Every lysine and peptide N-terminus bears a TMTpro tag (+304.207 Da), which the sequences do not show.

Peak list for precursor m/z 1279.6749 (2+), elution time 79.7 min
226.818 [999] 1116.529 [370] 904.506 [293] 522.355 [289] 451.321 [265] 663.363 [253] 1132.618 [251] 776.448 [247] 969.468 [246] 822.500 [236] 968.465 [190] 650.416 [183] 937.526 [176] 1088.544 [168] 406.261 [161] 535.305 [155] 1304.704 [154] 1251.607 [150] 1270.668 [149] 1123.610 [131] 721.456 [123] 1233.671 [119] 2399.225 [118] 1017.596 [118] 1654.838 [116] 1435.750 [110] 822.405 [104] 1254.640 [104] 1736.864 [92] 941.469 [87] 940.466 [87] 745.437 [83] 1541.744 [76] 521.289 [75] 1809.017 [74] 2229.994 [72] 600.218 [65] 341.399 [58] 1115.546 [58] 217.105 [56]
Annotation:
451.321: y1 +K
522.355: y2 +A
650.416: y3 +Q
721.456: y4 +A
822.500: y5 +T
937.526: y6 +D
1123.610: y7 +W
1254.640: y8 +M
1541.744: y11 +DTA
1654.838: y12 +L
406.261: b1 +T
535.305: b2 +E
663.363: b3 +Q
776.448: b4 +L
904.506: b5 +Q
1017.596: b6 +L
1132.618: b7 +D
1233.671: b8 +T
1304.704: b9 +A
1435.750: b10 +M
1736.864: b12 +WD
1270.668: prec-H2O(2+)
Best match: TEQLQLDTAMWDTAQAK, probability 0.99
Modifications: only the fixed ones
Theoretical neutral mass: 2557.3343 Da
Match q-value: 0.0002
Residues the ladder does not order: none

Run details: Proteins were subjected to digestion with trypsin. What were the spectra measured on? Orbitrap Fusion Lumos.